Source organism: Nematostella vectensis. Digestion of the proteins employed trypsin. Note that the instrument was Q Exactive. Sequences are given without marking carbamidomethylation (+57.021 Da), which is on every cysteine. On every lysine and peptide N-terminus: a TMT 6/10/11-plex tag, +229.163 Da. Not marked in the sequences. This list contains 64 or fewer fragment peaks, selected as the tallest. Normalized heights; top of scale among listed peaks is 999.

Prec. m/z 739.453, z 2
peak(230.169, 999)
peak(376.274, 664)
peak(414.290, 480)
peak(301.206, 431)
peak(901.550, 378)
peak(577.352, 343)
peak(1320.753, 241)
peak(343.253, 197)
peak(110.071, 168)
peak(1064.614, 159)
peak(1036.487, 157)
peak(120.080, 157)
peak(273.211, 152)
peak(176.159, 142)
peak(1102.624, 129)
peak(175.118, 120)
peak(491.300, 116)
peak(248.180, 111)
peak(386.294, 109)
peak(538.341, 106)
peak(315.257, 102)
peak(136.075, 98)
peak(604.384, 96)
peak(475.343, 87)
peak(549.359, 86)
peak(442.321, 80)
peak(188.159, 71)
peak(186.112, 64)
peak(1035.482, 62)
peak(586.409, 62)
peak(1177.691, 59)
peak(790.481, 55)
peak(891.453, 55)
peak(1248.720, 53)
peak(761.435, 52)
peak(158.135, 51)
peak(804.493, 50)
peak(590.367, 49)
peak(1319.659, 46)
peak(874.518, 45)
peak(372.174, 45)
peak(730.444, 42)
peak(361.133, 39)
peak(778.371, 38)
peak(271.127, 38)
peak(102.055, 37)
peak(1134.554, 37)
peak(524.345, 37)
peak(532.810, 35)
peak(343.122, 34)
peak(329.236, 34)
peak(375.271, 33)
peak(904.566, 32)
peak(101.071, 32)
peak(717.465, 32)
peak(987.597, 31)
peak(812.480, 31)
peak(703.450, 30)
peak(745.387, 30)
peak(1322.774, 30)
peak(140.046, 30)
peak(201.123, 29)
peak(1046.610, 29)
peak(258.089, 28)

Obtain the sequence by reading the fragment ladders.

Since the precursor at m/z 739.453 has charge 2+, its neutral mass is 1476.891 Da.

Start at 19.018 (water plus a proton) and follow the y series from the C-terminus:
y1 376.274: +357.256 = K(+229.16)
y2 491.300: +115.026 = D
y3 604.384: +113.084 = L/I
y4 717.465: +113.081 = L/I
y5 804.493: +87.028 = S
y6 901.550: +97.057 = P
y7 1064.614: +163.064 = Y
y8 1177.691: +113.077 = L/I
Remainder from the last y ion to MH+: 300.21 = A with the terminal +229.16

b ladder as read from the N-terminus, with a proton (1.007) as the base:
b1 301.206: +300.199 = A with the terminal +229.16
b2 414.290: +113.084 = L/I
b3 577.352: +163.062 = Y
b5 761.435: +184.083 = a gap that fits P + S (order open)
b6 874.518: +113.083 = L/I
b7 987.597: +113.079 = L/I
b8 1102.624: +115.027 = D
Step from the last b ion to MH+ less water: 357.26 = K(+229.16)

Match = AIYPSLLDK, mass (calc.) = 1476.896 Da. Note that the steps do not separate L from I.

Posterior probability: 0.99
Assigned peaks:
230.169	intact tag
376.274	y1
414.290	b2
301.206	b1
901.550	y6
577.352	b3
1064.614	y7
273.211	a1
1102.624	b8
491.300	y2
386.294	a2
136.075	immonium Y
604.384	y3
549.359	a3
1177.691	y8
761.435	b5
804.493	y5
874.518	b6
730.444	parent-H2O++
532.810	y7++
717.465	y4
987.597	b7
201.123	int. SL
1046.610	y7-H2O